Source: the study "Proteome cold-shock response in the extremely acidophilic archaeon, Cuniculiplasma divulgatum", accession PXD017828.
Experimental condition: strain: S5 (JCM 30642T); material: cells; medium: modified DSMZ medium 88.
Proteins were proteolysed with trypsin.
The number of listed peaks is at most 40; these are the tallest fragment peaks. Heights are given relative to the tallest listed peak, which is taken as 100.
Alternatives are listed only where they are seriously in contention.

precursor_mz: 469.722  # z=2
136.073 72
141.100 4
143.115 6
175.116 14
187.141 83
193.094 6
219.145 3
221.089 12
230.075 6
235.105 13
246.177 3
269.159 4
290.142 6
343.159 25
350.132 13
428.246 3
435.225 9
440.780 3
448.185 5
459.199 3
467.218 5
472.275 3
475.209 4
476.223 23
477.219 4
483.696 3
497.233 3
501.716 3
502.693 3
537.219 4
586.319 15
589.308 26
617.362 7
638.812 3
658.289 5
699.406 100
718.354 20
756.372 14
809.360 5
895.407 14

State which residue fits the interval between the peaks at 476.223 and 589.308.
Observed difference: 113.085. Matching residue: leucine or isoleucine (L/I). Residue mass: 113.084.

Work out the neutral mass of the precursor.
Neutral mass = 2 × (m/z − 1.00728) = 937.429 Da.

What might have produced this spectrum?
YGELWDR (0.99)

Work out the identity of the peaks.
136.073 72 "imm. Y"
141.100 4 "none"
143.115 6 "none"
175.116 14 "y1"
187.141 83 "none"
193.094 6 "a2"
219.145 3 "none"
221.089 12 "b2"
230.075 6 "none"
235.105 13 "none"
246.177 3 "none"
269.159 4 "none"
290.142 6 "y2"
343.159 25 "none"
350.132 13 "b3"
428.246 3 "none"
435.225 9 "none"
440.780 3 "none"
448.185 5 "none"
459.199 3 "y3-NH3"
467.218 5 "none"
472.275 3 "none"
475.209 4 "none"
476.223 23 "y3"
477.219 4 "none"
483.696 3 "none"
497.233 3 "none"
501.716 3 "none"
502.693 3 "none"
537.219 4 "none"
586.319 15 "none"
589.308 26 "y4"
617.362 7 "none"
638.812 3 "none"
658.289 5 "none"
699.406 100 "none"
718.354 20 "y5"
756.372 14 "none"
809.360 5 "none"
895.407 14 "none"

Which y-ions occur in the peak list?
y1, y2, y3, y4 and y5.